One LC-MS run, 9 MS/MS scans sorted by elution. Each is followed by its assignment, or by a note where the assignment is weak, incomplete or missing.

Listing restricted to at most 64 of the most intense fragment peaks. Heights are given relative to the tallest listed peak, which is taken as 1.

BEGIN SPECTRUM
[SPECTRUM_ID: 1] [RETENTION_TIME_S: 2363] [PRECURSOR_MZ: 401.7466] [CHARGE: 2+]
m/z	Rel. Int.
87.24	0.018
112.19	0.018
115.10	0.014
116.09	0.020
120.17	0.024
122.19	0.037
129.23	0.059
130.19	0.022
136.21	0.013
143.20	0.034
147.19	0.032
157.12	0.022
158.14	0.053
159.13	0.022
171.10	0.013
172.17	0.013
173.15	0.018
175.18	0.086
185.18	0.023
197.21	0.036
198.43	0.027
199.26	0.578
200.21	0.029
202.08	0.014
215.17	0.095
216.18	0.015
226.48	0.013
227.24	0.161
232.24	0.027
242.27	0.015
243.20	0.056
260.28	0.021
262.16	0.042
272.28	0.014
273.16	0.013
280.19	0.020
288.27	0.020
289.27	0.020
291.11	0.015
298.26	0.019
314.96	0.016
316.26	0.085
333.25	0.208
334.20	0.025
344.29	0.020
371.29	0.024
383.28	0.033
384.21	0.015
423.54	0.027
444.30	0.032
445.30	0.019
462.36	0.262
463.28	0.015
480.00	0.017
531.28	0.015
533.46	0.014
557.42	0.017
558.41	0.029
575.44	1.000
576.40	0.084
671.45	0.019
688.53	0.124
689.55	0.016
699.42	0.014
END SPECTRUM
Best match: LIIETGR via the M+1 peak
How sure: 99%
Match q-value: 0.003
Source protein: V-type ATP synthase alpha chain (atpA, Q9RWG8)
Neutral mass: 801.479 Da (M+1 peak)
Residues the ladder does not order: none
Interpreted peaks: 157.12: y1-H2O, 158.14: y1-NH3, 175.18: y1, 199.26: a2, 215.17: y2-NH3, 227.24: b2, 232.24: y2, 316.26: y3-NH3, 333.25: y3, 444.30: y4-H2O, 462.36: y4, 463.28: y4 isotope, 558.41: y5-NH3, 575.44: y5, 576.40: y5 isotope, 688.53: y6, 689.55: y6 isotope

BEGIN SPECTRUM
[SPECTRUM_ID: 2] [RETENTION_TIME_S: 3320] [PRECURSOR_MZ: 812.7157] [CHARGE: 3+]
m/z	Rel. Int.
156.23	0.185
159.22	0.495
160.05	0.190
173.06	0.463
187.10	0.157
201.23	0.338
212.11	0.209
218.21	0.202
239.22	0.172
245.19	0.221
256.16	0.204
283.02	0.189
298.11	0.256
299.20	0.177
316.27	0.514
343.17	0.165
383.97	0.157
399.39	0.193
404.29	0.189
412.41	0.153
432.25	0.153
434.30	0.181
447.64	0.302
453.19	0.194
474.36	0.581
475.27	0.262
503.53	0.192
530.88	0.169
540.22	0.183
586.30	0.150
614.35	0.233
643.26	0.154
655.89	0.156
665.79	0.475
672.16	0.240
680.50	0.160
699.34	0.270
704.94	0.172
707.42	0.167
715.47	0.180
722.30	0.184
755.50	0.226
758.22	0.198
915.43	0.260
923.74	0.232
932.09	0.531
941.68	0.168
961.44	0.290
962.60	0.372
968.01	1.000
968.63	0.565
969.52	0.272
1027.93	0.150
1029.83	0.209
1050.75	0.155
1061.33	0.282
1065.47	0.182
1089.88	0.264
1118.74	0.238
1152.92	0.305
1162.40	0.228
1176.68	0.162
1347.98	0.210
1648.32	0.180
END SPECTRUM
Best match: LSDWATNDDAGLSKEEGQAQTAK via the M+1 peak
How sure: 85%
Alternative assignments: LSDWATN[Deamidated]DDAGLSKEEGQAQTAK, probability 5%
The 1 Da shift has two readings: isotope or deamidation.
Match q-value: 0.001
Source protein: Polyphosphate kinase-2-related domain-containing protein (DR_0132, Q9RY20)
Neutral mass: 2435.125 Da (M+1 peak)
Residues the ladder does not order: L1-S2, W4-A5, T6-L12, E15-A19, Q20-T21, A22-K23
Interpreted peaks, assuming the first: 159.22: imm. W, 201.23: b2, 218.21: y2, 316.27: b3, 447.64: y4, 758.22: y15-H2O++, 932.09: y18++, 961.44: y9, 1089.88: y10, 1152.92: y22-H2O++, 1176.68: y11

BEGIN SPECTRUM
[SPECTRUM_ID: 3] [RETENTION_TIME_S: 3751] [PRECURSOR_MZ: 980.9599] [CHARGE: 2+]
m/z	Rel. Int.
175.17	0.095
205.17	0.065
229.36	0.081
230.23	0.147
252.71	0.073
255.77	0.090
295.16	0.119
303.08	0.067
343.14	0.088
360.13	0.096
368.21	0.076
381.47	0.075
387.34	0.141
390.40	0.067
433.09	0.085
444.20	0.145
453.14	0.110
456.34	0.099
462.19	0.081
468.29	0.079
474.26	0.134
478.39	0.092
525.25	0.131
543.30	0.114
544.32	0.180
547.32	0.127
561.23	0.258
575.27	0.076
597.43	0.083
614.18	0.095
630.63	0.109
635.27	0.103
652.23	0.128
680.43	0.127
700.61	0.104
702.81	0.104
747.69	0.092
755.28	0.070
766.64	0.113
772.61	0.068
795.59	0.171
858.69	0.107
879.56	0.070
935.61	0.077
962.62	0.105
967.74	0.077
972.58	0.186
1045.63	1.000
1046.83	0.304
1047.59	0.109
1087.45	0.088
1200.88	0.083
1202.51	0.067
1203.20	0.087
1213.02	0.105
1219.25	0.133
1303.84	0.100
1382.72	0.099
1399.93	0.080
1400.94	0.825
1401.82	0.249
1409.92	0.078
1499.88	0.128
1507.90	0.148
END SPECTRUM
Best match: TTGSDVPTN[Deamidated]DDVQAGDVLR
How sure: 95%
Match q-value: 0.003
Source protein: Hexagonally packed intermediate-layer surface protein (hpi, P56867)
Neutral mass: 1959.905 Da
Residues the ladder does not order: T1-D5, N9-Q13, A14-D16, V17-R19
Interpreted peaks: 175.17: y1 or a2, 387.34: y3, 444.20: b5-H2O, 462.19: b5, 543.30: b6-H2O, 544.32: y10++ or b6-NH3, 561.23: b6, 630.63: y6, 1087.45: b11-NH3 or y10, 1202.51: y11, 1303.84: y12, 1382.72: y13-H2O, 1400.94: y13, 1401.82: y13 isotope, 1499.88: y14

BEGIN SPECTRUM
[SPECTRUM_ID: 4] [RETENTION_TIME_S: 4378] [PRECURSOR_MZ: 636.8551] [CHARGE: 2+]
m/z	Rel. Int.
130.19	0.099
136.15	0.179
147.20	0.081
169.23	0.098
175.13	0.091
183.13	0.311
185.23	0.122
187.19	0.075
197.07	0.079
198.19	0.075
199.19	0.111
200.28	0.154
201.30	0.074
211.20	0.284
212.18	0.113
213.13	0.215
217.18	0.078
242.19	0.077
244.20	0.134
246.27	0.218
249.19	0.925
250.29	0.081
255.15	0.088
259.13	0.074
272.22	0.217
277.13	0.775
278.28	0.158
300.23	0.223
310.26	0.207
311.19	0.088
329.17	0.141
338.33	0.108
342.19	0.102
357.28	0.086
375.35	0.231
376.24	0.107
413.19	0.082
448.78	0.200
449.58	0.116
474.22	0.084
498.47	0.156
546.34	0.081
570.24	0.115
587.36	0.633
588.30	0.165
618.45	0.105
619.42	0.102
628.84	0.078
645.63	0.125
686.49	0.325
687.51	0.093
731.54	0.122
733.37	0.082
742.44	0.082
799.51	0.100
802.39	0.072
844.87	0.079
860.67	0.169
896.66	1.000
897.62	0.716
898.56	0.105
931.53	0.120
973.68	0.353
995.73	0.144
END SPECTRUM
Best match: YIVPIVPDEAR via the M+1 peak
How sure: 99%
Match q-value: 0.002
Source protein: Pyruvate dehydrogenase E1 component (DR_0257, Q9RXQ2)
Neutral mass: 1271.696 Da (M+1 peak)
Residues the ladder does not order: Y1-I2, P7-D8
Interpreted peaks: 175.13: y1, 246.27: y2, 249.19: a2, 259.13: b2-H2O, 277.13: b2, 357.28: y3-H2O, 375.35: y3, 498.47: y9++, 587.36: y5, 588.30: y5 isotope, 686.49: y6, 687.51: y6 isotope, 799.51: y7, 896.66: y8, 995.73: y9

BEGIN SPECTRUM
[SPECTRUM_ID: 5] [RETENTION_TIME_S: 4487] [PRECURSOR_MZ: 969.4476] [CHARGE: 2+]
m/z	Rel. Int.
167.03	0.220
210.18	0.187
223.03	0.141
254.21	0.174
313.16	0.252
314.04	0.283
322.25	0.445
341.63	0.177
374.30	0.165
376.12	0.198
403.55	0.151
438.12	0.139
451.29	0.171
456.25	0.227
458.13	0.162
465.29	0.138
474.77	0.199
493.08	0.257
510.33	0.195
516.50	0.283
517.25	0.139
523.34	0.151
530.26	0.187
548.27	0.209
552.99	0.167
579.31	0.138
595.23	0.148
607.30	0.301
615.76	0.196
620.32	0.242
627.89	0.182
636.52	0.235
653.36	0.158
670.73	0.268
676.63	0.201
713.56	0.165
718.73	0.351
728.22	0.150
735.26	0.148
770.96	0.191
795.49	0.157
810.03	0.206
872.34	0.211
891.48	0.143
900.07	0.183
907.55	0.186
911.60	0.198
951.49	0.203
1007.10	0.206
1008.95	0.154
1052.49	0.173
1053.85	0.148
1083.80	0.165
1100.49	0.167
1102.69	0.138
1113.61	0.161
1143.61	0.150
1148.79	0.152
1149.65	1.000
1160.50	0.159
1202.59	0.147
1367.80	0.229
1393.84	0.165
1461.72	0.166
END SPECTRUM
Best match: ELAYAQLPAQDEN[Deamidated]GDFR
How sure: 45%
Alternative assignments: another sequence or form, probability 55%
Neutral mass: 1936.881 Da
Interpreted peaks: 314.04: b3, 322.25: y2, 530.26: b5-H2O, 548.27: b5, 676.63: b6, 1052.49: y9, 1149.65: y10, 1461.72: y13

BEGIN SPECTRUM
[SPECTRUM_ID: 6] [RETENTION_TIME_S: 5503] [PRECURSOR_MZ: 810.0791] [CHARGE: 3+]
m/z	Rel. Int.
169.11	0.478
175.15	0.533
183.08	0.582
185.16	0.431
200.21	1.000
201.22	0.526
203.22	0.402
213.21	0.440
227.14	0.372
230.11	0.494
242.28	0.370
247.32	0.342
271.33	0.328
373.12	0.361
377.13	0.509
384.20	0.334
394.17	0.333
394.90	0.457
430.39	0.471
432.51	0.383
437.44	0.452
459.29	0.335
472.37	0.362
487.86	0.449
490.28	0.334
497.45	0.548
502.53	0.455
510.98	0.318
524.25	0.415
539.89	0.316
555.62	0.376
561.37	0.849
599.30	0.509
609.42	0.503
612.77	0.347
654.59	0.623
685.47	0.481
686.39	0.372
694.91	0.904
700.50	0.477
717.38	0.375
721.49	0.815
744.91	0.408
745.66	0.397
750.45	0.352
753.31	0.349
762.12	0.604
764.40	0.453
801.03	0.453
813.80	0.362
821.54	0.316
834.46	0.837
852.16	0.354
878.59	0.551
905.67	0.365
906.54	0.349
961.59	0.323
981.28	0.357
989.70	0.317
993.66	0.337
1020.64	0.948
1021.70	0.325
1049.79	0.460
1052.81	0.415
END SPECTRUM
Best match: VLHSLKEEGIDSVDALC[Carbamidomethyl]ALSDR via the M+1 peak
How sure: 99%
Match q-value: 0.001
Source protein: DNA-directed RNA polymerase subunit alpha (rpoA, Q9RSJ6)
Neutral mass: 2427.215 Da (M+1 peak)
Residues the ladder does not order: V1-L2, H3-G9, I10-V13, S20-D21
Interpreted peaks: 175.15: y1, 185.16: a2, 213.21: b2, 377.13: y3, 490.28: y4, 497.45: b9++, 561.37: y5, 721.49: y6, 762.12: b14++, 834.46: y7, 905.67: y8, 993.66: b9, 1020.64: y9, 1021.70: y9 isotope

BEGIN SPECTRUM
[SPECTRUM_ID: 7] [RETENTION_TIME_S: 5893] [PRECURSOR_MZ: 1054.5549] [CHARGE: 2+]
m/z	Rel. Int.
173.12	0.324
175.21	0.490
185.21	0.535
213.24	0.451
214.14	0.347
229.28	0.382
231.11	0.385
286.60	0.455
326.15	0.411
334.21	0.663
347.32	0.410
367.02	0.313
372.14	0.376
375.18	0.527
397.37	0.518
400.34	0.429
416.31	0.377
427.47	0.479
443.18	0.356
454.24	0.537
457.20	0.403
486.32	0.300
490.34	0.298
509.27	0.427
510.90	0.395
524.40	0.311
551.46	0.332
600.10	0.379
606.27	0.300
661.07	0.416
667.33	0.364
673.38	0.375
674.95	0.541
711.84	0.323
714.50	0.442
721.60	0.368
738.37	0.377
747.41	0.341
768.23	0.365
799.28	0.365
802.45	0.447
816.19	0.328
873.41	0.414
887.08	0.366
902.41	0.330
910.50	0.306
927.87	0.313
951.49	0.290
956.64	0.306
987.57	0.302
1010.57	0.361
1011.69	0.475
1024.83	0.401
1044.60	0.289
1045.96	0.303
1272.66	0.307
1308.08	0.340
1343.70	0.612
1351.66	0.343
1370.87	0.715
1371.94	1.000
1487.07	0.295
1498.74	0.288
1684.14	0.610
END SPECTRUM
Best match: IVIVANGAPYGSESLFN[Deamidated]SLR
How sure: 90%
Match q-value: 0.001
Neutral mass: 2107.095 Da
Residues the ladder does not order: I1-V2, A5-N6, P9-F16, S18-L19
Interpreted peaks: 175.21: y1, 185.21: a2, 213.24: b2, 326.15: b3, 375.18: y3, 490.34: y4, 667.33: b7, 721.60: y13++ or b8-NH3, 738.37: b8, 1045.96: p-H2O++, 1370.87: y12, 1498.74: y14, 1684.14: y16

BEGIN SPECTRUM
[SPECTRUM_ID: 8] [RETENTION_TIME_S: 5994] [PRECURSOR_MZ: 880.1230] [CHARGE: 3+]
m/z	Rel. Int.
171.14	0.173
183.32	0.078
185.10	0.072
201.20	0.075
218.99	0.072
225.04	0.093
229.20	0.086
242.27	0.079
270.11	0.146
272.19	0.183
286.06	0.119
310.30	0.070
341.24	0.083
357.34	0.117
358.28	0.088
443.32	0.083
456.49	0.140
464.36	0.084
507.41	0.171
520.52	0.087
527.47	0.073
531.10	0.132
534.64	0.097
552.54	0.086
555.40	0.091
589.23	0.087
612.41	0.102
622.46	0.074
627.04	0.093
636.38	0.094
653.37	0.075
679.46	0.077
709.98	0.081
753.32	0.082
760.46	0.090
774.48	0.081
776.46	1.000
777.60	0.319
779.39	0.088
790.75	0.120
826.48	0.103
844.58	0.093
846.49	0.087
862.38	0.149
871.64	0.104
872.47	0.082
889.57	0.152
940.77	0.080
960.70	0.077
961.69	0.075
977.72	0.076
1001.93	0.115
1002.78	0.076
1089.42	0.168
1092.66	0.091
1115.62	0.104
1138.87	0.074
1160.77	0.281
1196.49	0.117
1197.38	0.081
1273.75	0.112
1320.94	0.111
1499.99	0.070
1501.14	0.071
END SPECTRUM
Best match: VAVADVGTN[Deamidated]SSHLLIAEALPGDAGGFR
How sure: 50%
Alternative assignments: VAVADVGTNSSHLLIAEALPGDAGGFR via the M+1 peak, probability 45%
The 1 Da shift has two readings: isotope or deamidation.
Source protein: Exopolyphosphatase (DR_A0185, Q9RYW9)
Neutral mass: 2637.347 Da
Interpreted peaks, assuming the first: 171.14: b2, 218.99: y4++, 242.27: a3, 270.11: b3, 341.24: b4, 456.49: b5, 507.41: y5, 527.47: a6, 555.40: b6, 612.41: b7, 622.46: y6, 627.04: b13++, 679.46: y7, 776.46: y8, 777.60: y8 isotope, 790.75: y24+++, 862.38: y17++, 889.57: y9, 960.70: y10, 1089.42: y11, 1160.77: y12, 1273.75: y13, 1499.99: y15, 1501.14: y15 isotope

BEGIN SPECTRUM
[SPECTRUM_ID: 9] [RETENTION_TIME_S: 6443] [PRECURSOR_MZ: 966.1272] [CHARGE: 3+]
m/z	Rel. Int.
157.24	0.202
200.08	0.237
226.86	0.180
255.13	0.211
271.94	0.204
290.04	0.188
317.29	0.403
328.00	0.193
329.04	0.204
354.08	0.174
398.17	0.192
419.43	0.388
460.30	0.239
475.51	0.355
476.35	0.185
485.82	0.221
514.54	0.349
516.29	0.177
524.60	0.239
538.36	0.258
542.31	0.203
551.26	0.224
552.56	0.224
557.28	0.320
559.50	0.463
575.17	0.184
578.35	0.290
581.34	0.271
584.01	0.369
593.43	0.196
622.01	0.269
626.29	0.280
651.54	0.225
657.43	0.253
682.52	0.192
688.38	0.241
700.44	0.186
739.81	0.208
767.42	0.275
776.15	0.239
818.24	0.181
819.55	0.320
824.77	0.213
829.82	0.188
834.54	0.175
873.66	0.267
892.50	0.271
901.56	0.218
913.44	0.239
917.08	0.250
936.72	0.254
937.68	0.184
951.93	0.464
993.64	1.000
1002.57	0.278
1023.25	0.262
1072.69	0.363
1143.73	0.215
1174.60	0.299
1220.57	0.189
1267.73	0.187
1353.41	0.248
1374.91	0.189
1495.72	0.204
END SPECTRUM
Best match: LAGTLQAFAEENEGDENIGDYVNQLGK via the M+1 peak
How sure: 90%
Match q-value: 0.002
Source protein: 3-methylmercaptopropionyl-CoA dehydrogenase (DR_2361, Q9RRX1)
Neutral mass: 2895.360 Da (M+1 peak)
Residues the ladder does not order: L1-A9, E11-E13, G14-I18, D20-V22, N23-Q24, L25-K27
Interpreted peaks: 157.24: a2, 317.29: y3, 559.50: y5, 873.66: b9, 936.72: y8, 937.68: y8 isotope, 951.93: b18++, 993.64: y9, 1002.57: b10, 1220.57: y11 or y22++, 1374.91: b13

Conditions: Enzyme used for proteolysis: trypsin. Peptide fragmentation: HCD. Fragment tolerance: 0.5 m/z.